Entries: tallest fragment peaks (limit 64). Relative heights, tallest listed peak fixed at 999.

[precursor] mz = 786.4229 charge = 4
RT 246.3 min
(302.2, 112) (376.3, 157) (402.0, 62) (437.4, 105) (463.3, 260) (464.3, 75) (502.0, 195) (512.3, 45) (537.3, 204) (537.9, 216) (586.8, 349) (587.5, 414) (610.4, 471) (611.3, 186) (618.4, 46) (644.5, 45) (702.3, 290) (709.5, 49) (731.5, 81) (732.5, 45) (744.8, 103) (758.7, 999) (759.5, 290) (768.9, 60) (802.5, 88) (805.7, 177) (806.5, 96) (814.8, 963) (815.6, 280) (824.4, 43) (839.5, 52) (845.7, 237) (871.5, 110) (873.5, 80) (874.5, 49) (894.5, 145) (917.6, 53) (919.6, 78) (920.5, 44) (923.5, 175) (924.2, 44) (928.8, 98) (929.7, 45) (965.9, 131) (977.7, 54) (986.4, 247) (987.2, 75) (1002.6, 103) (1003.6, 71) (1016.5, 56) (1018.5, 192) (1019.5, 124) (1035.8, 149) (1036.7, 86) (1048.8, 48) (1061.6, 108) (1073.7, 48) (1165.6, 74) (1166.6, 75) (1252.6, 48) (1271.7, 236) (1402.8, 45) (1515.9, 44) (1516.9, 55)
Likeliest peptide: (tmt)-QFLLAAEAVDDIPFGITSNSDVFSK(tmt) - confident, 99%
Modified residues: a TMT 6/10/11-plex tag on the N-terminus and a TMT 6/10/11-plex tag on K25; Elemental formula: C138[13C]8H226N30[15N]2O44; Monoisotopic mass: 3141.6640 Da; Mass error: -0.5 ppm; Explained intensity: 57%; Cleavages seen: 16 of 24; Protein match: Protein disulfide-isomerase (P4hb, P04785); Position in protein: 173-197; Observed mass: 3141.662 Da
Labelled peaks: 376.3 [y1] | 463.3 [y2] | 610.4 [y3] | 709.5 [y4] | 824.4 [y5] | 814.8 [y13++] | 928.8 [y15++] | 986.4 [y16++] | 1035.8 [y17++] | 618.4 [b3] | 731.5 [b4] | 802.5 [b5] | 873.5 [b6] | 1002.6 [b7] | 502.0 [b7++] | 1073.7 [b8] | 537.3 [b8++] | 586.8 [b9++] | 1402.8 [b11] | 1515.9 [b12] | 758.7 [b12++] | 965.9 [b16++] | 894.5 [y6-NH3] | 919.6 [y15-H2O++] | 871.5 [y14++ or b14-H2O++] | 464.3 [y2 13C] | 611.3 [y3 13C] | 732.5 [b4 13C] | 874.5 [b6 13C] | 1003.6 [b7 13C]

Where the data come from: Sample: Rattus norvegicus. Rats were fed a choline-deficient L-amino acid-defined (CDAA) diet with cholesterol to induce NASH or a choline-supplemented (CSAA) control diet, and liver and plasma were profiled by TMT proteomics at 12 weeks to find fibrosis-predictive plasma biomarkers. Healthy and diseased animals were distributed equally across TMT plexes, and the results were integrated with liver RNA-Seq and histology. The sample: strain: Han Wistar (RjHan:WI); time: 12 weeks on diet; diet: CDAA and CSAA animals mixed in one TMT plex. enzyme=trypsin. Fragment spectra were generated by CID and measured on Orbitrap Fusion Lumos. MS2 resolution: low (0.5 m/z tolerance).